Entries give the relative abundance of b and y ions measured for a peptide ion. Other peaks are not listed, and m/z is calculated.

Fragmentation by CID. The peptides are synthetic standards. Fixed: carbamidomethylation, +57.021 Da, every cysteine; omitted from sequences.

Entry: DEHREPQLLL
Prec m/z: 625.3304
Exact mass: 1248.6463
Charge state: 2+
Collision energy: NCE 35
m/e;int;Annotation
245.077;0.075;b2
245.186;0.075;y2
334.143;0.007;b5²⁺
358.270;0.013;y3
382.136;0.013;b3
446.699;0.015;b7²⁺
486.329;0.070;y4
503.241;0.095;b8²⁺
503.296;0.095;y8²⁺
538.237;0.025;b4
559.783;0.379;b9²⁺
567.817;0.127;y9²⁺
583.381;1.000;y5
667.279;0.854;b5
712.424;0.017;y6
764.332;0.013;b6
868.525;0.005;y7
892.391;0.026;b7
1005.475;0.030;b8
1005.584;0.030;y8
1118.559;0.024;b9
1134.627;0.002;y9
END

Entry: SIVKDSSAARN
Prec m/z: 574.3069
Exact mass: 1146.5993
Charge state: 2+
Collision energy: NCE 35
m/e;int;Annotation
201.123;0.127;b2
272.160;0.020;b5²⁺
289.162;0.028;y2
300.192;0.060;b3
359.193;0.008;b7²⁺
360.199;0.050;y3
394.711;0.003;b8²⁺
424.715;0.439;y8²⁺
428.287;0.036;b4
430.230;0.018;b9²⁺
431.236;0.073;y4
474.249;0.839;y9²⁺
508.280;0.328;b10²⁺
518.268;0.104;y5
530.791;0.057;y10²⁺
543.314;0.252;b5
605.300;0.396;y6
630.346;0.038;b6
717.378;0.019;b7
720.327;1.000;y7
788.415;0.027;b8
848.422;0.391;y8
859.452;0.024;b9
947.490;0.180;y9
1015.553;0.013;b10
END

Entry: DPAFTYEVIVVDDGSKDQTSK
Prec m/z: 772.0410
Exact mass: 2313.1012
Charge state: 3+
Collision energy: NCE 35
m/e;int;Annotation
213.087;0.001;b2
232.129;0.001;y4²⁺
284.124;0.113;b3
335.193;0.003;y3
353.690;0.003;y6²⁺
397.206;0.004;y7²⁺
425.717;0.017;y8²⁺
431.193;0.083;b4
463.251;0.015;y4
483.230;0.020;y9²⁺
532.240;0.053;b5
578.278;0.014;y5
590.278;0.018;y11²⁺
639.812;0.017;y12²⁺
695.304;0.112;b6
696.354;0.047;y13²⁺
706.373;0.028;y6
745.888;0.050;y14²⁺
793.405;0.006;y7
810.410;0.103;y15²⁺
824.346;0.013;b7
850.427;0.023;y8
891.941;0.359;y16²⁺
923.415;0.018;b8
926.436;0.008;b17²⁺
942.465;1.000;y17²⁺
965.453;0.019;y9
990.465;0.005;b18²⁺
1016.000;0.713;y18²⁺
1036.499;0.020;b9
1040.989;0.004;b19²⁺
1051.518;0.251;y19²⁺
1080.480;0.012;y10
1084.505;0.008;b20²⁺
1135.567;0.007;b10
1179.549;0.007;y11
1234.635;0.004;b11
1278.617;0.004;y12
1349.662;0.003;b12
1391.701;0.001;y13
1464.689;0.001;b13
1490.770;0.001;y14
END